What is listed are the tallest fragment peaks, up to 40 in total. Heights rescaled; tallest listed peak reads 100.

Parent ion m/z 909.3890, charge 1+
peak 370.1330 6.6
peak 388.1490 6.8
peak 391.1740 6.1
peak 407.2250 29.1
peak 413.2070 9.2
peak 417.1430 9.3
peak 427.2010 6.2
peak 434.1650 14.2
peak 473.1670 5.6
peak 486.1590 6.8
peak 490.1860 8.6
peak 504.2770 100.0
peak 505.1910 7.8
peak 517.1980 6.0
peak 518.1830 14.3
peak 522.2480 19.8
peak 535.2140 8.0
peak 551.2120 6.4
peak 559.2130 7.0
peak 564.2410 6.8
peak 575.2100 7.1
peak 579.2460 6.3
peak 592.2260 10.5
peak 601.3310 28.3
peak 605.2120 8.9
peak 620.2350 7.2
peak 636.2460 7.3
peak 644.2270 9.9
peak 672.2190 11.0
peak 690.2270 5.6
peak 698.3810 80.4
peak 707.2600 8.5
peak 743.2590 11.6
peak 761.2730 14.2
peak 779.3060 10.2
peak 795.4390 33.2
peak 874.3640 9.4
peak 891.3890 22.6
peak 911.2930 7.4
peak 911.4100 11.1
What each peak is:
522.25  y5+
388.15  b4+
535.21  b5+ +F
592.23  b6+ +G
707.26  b7+ +D
370.13  b4-H2O+
517.20  b5-H2O+
518.18  b5-NH3+
575.21  b6-NH3+
690.23  b7-NH3+
761.27  b8-NH3+
564.24  a6+
891.39  prec-H2O+
434.17  int(NFGD)
Likeliest peptide: GESNFGDAL (confident)
Formula: C38H56N10O16 | Precursor mass error: -6.4 ppm | Explained intensity: 25% | Bonds covered: 4 of 8 | Protein's organism: Homo sapiens | Observed mass: 908.382 Da

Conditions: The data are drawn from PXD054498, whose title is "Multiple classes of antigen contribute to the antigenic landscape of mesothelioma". Sample from Homo sapiens. Sample conditions: material: pleural effusion cells; clinical group: epithelioid malignant pleural mesothelioma; extract: HLA class I peptides (W6/32 immunoprecipitation). Measurement was carried out with no protease digestion. The instrument was Bruker Daltonics timsTOF series.